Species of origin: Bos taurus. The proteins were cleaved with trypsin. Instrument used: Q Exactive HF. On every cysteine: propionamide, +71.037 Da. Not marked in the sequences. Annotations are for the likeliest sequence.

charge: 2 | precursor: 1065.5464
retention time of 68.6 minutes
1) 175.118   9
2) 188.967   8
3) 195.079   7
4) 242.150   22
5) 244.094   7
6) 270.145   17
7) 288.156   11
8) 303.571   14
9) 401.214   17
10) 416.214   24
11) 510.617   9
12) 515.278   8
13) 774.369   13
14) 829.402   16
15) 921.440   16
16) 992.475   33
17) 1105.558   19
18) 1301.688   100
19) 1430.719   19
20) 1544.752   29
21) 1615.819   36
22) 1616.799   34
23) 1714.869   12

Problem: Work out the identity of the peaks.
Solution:
* 175.118 = y1
* 401.214 = y3
* 774.369 = y7
* 921.440 = y8
* 992.475 = y9
* 1105.558 = y10
* 1301.688 = y12
* 1430.719 = y13
* 1544.752 = y14
* 1615.819 = y15
* 1714.869 = y16
* 288.156 = b3
* 416.214 = b4
* 515.278 = b5
* 829.402 = b8
* 270.145 = b3-H2O
* 242.150 = int(LQ)
* 244.094 = int(NE)

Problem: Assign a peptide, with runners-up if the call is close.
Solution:
  SSLQVANEPVLAFTQGSPER (0.99)